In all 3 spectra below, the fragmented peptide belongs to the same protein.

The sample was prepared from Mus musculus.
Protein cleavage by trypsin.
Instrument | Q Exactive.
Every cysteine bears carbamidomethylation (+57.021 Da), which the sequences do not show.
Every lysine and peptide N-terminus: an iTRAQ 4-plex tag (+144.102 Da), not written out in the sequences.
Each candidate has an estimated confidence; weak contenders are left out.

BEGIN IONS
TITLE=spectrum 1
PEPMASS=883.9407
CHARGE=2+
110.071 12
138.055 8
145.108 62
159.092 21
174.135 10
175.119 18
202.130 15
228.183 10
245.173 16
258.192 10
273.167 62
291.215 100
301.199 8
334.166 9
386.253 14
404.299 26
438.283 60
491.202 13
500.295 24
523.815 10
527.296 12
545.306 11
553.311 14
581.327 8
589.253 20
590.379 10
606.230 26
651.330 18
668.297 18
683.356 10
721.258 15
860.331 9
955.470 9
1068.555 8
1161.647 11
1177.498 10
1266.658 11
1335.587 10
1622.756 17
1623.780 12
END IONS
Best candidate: GCEDDRVSNWLK, near certain
Explained peaks:
- y1+, 291.215
- y2+, 404.299
- y3+, 590.379
- y7++, 523.815
- y8+, 1161.647
- y8++, 581.327
- b1+, 202.130
- b3+, 491.202
- b4+, 606.230
- b5+, 721.258
- b9+, 1177.498
- b9++, 589.253
- b6-NH3+, 860.331
- a1+, 174.135
- a2+, 334.166
- W immonium, 159.092
- whole tag, 145.108

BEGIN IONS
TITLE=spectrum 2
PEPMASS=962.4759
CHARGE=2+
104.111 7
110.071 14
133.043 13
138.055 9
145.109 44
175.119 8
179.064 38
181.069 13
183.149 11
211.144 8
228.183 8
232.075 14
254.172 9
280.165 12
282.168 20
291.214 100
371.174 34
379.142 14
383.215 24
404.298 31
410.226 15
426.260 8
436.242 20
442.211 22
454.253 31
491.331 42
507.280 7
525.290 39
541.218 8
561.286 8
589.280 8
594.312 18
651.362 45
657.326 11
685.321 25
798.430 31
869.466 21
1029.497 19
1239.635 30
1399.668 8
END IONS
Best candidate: HTAACPLCAFCSLK, near certain
Explained peaks:
- y1+, 291.214
- y2+, 404.298
- y3+, 491.331
- y4+, 651.362
- y5+, 798.430
- y6+, 869.466
- y7+, 1029.497
- y9+, 1239.635
- y10+, 1399.668
- b1+, 282.168
- b2+, 383.215
- b3+, 454.253
- b4+, 525.290
- b5+, 685.321
- b3-H2O+, 436.242
- b4-H2O+, 507.280
- a1+, 254.172
- a3+, 426.260
- a5+, 657.326
- int(PL-CO), 183.149
- int(PL), 211.144
- int(AC), 232.075
- int(CPL), 371.174
- int(CAF), 379.142
- int(ACPL), 442.211
- int(PLCAF), 589.280
- H immonium, 110.071
- C(cam) immonium, 133.043
- whole tag, 145.109

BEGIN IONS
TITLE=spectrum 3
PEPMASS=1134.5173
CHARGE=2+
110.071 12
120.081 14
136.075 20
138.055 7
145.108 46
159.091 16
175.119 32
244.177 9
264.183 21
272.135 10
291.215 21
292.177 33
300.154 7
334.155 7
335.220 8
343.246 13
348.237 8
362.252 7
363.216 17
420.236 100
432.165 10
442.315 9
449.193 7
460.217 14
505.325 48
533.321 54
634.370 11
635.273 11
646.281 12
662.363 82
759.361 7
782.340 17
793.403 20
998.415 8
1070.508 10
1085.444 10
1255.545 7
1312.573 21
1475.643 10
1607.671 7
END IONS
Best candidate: FAGLEMYGGLSSEFWCNR, near certain
Explained peaks:
- y1+, 175.119
- y3+, 449.193
- y4+, 635.273
- y5+, 782.340
- y7+, 998.415
- y8+, 1085.444
- y10+, 1255.545
- y11+, 1312.573
- y12+, 1475.643
- b1+, 292.177
- b2+, 363.216
- b3+, 420.236
- b4+, 533.321
- b5+, 662.363
- b6+, 793.403
- b9+, 1070.508
- y2-NH3+, 272.135
- y3-NH3+, 432.165
- a1+, 264.183
- a2+, 335.220
- a4+, 505.325
- a5+, 634.370
- int(GLE), 300.154
- int(FW), 334.155
- F immonium, 120.081
- Y immonium, 136.075
- W immonium, 159.091
- whole tag, 145.108

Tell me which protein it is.
Acrosin-binding protein (Acrbp, Q3V140).

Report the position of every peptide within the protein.
HTAACPLCAFCSLK (365-378), FAGLEMYGGLSSEFWCNR (425-442), GCEDDRVSNWLK (447-458).

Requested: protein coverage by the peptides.
Sequence coverage: 44/540 residues, 8%.